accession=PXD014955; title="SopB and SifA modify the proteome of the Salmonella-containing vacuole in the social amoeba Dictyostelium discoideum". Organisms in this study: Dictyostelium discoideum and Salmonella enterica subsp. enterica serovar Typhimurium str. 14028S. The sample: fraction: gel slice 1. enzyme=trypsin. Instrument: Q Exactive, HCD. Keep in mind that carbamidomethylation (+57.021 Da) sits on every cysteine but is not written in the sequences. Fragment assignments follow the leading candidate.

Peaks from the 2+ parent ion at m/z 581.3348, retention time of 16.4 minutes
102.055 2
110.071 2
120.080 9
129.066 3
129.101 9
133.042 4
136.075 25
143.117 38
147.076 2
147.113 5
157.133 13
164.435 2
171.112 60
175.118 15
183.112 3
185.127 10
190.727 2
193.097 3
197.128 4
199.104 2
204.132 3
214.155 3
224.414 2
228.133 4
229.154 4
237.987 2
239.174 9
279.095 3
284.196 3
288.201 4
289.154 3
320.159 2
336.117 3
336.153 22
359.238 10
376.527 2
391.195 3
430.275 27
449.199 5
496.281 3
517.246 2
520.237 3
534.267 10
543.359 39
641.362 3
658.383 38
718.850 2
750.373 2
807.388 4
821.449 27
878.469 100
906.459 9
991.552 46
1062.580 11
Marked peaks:
  175.118 y1
  288.201 y2
  359.238 y3
  430.275 y4
  543.359 y5
  658.383 y6
  821.449 y7
  878.469 y8
  991.552 y9
  496.281 y9++
  1062.580 y10
  171.112 b2
  284.196 b3
  641.362 y6-NH3
  143.117 a2
  157.133 AL-CO internal
  185.127 AL internal
  279.095 YD internal
  336.117 GYD internal
  449.199 LGYD internal
  136.075 Y immonium
Peptide: VALGYDLAALR (near certain)
PTMs: none | Elemental formula: C53H88N14O15 | Calculated monoisotopic mass: 1160.6554 Da | Precursor mass error: -0.3 ppm | Explained intensity: 77% | Backbone bonds with an ion: 10 of 10 | Taxon: Dictyostelium discoideum | Residues the ladder does not order: none